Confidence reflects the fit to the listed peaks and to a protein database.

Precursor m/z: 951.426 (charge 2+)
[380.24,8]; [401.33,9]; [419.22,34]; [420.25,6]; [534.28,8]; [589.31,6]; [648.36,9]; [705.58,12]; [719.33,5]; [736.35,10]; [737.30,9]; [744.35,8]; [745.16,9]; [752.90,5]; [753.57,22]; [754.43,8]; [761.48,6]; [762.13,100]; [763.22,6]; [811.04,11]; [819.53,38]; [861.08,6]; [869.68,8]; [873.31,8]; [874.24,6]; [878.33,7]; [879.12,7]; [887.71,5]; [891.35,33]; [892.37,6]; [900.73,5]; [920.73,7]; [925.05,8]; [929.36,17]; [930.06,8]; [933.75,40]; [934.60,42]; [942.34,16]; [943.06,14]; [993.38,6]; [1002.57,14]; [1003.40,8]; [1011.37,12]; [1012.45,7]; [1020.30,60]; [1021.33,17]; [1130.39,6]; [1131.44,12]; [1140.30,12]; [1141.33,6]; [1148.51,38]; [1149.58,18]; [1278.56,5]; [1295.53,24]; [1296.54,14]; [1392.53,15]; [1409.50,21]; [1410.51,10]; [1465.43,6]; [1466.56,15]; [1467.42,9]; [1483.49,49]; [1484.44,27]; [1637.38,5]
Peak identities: 380.24 is b3, 419.22 is y4, 420.25 is y4 iso1, 534.28 is y5, 589.31 is b5-H2O, 648.36 is y6 or y11^2, 705.58 is y12^2, 736.35 is b6-H2O, 744.35 is y7-H2O, 745.16 is y7-NH3, 752.90 is y13-H2O^2, 762.13 is y7, 763.22 is y7 iso1, 819.53 is y14^2, 873.31 is y8-H2O, 878.33 is b15^2, 891.35 is y8, 892.37 is y8 iso1, 900.73 is y15^2, 942.34 is prec-H2O^2, 993.38 is b8-H2O, 1011.37 is b8, 1012.45 is b8 iso1, 1020.30 is y9, 1021.33 is y9 iso1, 1130.39 is y10-H2O, 1131.44 is y10-NH3, 1140.30 is b9, 1141.33 is b9 iso1, 1148.51 is y10, 1149.58 is y10 iso1, 1278.56 is y11-NH3, 1295.53 is y11, 1296.54 is y11 iso1, 1392.53 is y12-NH3, 1409.50 is y12, 1410.51 is y12 iso1, 1465.43 is b12-H2O, 1466.56 is b12-NH3, 1467.42 is b12-NH3 iso1, 1483.49 is b12, 1484.44 is b12 iso1
Best hit: TYDLNFKEENNDGSQK - very strong
Elemental formula: C80H120N22O32
Backbone bonds with an ion: 12 of 15
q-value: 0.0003
Neutral mass: 1900.837 Da
Order not shown by the fragments: G13-Q15

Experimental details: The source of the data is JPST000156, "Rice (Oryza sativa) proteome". Sample source (organism): Oryza sativa. Cleaved with trypsin. The spectra were recorded on LTQ Orbitrap. Fragment m/z values are accurate only to about 0.5.